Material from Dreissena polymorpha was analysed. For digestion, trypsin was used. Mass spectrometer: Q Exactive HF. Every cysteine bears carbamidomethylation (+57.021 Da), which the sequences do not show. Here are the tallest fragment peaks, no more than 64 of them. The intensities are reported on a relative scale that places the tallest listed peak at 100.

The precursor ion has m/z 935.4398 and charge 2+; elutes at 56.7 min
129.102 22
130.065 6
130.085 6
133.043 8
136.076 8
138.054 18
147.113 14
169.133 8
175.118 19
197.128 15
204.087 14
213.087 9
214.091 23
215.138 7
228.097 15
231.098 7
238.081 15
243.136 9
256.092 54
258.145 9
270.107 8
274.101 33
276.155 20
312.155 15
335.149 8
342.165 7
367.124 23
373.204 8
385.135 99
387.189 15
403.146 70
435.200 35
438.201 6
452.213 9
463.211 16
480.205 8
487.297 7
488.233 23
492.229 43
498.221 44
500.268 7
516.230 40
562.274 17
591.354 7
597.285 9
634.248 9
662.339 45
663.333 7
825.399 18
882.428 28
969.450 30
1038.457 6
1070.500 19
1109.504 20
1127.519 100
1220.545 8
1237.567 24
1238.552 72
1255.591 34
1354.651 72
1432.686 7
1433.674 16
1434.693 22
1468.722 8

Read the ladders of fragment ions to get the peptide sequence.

The precursor is at m/z 935.4398, its charge is 2+, and its neutral mass is 1868.865 Da.

y ladder (C-terminus first), start = water + proton (19.018):
y1 147.113: +128.095 = K
y2 276.155: +129.042 = E
y4 492.229: +216.074 = a gap, perhaps D + T, or E + S
y6 662.339: +170.110 = a gap, perhaps A + V, or G + L/I
y7 825.399: +163.060 = Y
y8 882.428: +57.029 = G
y9 969.450: +87.022 = S
y10 1070.500: +101.050 = T
y11 1127.519: +57.019 = G
y12 1255.591: +128.072 = Q
y13 1354.651: +99.060 = V
Difference between MH+ and the last y ion: 515.22 = residues not identified by this step

With a proton (1.007) as the starting point, the b ladder from the N-terminus reads:
b(n) 274.101: +273.094 = a gap, perhaps S + W
b(n) 403.146: +129.045 = E
b(n) 516.230: +113.084 = L/I

Result: [273.094]ELVQGTSGY[170.110][216.074]EK, incomplete where a mass is shown. Mass does not tell L from I, so L stands for either.

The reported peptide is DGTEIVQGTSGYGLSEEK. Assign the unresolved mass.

DGT weighs 273.096, for the gap of 273.094.
GL weighs 170.106, for the gap of 170.110.
SE weighs 216.075, for the gap of 216.074.
Total: 1868.864 Da calculated, 1868.865 Da from the precursor.

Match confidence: confident
Labelled peaks: y11 (1127.519); b4-H2O (385.135); y12-NH3 (1238.552); y13 (1354.651); b4 (403.146); b3-H2O (256.092); y6 (662.339); b5-H2O (498.221); y4 (492.229); b5 (516.230); y12 (1255.591); b3 (274.101); y9 (969.450); y8 (882.428); y12-H2O (1237.567); a5 (488.233); y1-H2O (129.102); y2 (276.155); y11-H2O (1109.504); y10 (1070.500); y7 (825.399); y3-H2O (387.189); y1 (147.113); int. TE-H2O (213.087); y2-H2O (258.145); b6-H2O (597.285); int. EI (243.136); immonium Y (136.076); int. TE (231.098); int. EI-CO (215.138); y1-NH3 (130.085)